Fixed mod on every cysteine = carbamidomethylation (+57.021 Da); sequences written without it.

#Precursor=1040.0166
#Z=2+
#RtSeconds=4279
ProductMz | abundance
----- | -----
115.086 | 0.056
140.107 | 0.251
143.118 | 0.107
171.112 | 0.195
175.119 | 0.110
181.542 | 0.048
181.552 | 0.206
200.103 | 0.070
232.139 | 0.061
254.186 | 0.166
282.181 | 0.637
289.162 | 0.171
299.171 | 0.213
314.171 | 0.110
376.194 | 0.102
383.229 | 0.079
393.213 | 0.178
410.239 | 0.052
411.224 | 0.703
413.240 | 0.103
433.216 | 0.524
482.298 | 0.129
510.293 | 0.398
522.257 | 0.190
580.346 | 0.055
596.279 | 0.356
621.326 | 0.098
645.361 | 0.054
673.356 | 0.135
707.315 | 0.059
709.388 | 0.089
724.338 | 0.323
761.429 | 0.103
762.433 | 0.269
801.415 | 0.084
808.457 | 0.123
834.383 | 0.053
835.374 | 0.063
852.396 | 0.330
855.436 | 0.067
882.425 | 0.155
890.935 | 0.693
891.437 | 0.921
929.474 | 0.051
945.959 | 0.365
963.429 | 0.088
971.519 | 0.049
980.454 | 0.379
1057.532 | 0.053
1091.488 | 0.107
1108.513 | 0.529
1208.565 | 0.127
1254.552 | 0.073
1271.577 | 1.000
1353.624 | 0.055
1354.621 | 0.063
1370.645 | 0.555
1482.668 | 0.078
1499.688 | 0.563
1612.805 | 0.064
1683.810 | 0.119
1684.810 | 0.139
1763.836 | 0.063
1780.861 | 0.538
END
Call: VAQPK(prop)EVYQQQQYGSGGR
Posterior probability: 90%
Modified residues: propionylation on K5
Formula: C90H139N27O30
Bond coverage: 16 of 17
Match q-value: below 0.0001
Source protein: Heterogeneous nuclear ribonucleoprotein A/B (HNRNPAB, Q99729)
Position in protein: 228-245
Precursor neutral mass: 2078.019 Da
Ions assigned: {"y(1)": 175.119, "y(2)": 232.139, "y(3)": 289.162, "y(4)": 376.194, "y(5)": 433.216, "y(6)": 596.279, "y(7)": 724.338, "y(8)": 852.396, "y(9)": 980.454, "y(10)": 1108.513, "y(11)": 1271.577, "y(12)": 1370.645, "y(13)": 1499.688, "y(14)": 1683.810, "y(15)": 1780.861, "y(15) 2+": 890.935, "b(2)": 171.112, "b(3)": 299.171, "b(5)": 580.346, "b(6)": 709.388, "b(7)": 808.457, "b(8)": 971.519, "y(7)-NH3": 707.315, "y(8)-H2O": 834.383, "y(8)-NH3": 835.374, "y(9)-NH3": 963.429, "y(10)-NH3": 1091.488, "y(11)-NH3": 1254.552, "y(12)-NH3": 1353.624, "y(13)-NH3": 1482.668, "y(15)-NH3": 1763.836, "y(15)-NH3 2+": 882.425, "y(16)-H2O 2+": 945.959, "a(2)": 143.118, "int AQ": 200.103, "int PK(prop)-CO": 254.186, "int PK(prop)": 282.181, "int K(prop)E": 314.171, "int PK(prop)E-H2O": 393.213, "int QPK(prop)": 410.239, "int PK(prop)E": 411.224, "int K(prop)EV": 413.240, "int PK(prop)EV": 510.293, "int PK(prop)EVY": 673.356, "int PK(prop)EVYQ": 801.415, "y(15) 2+ 13C": 891.437, "y(12)-NH3 13C": 1354.621, "y(14) 13C": 1684.810}

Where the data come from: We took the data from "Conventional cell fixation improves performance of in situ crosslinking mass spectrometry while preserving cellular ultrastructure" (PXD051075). The study's record names Escherichia coli and Homo sapiens. Recorded for this sample: strain: A549; material: cells; treatment: no fixation; dose: 1 mM labeling reagent; time: 30 min labeling; medium: Ham's F-12K with 10% FBS. Proteins were digested with trypsin. Acquisition: HCD on Orbitrap Eclipse.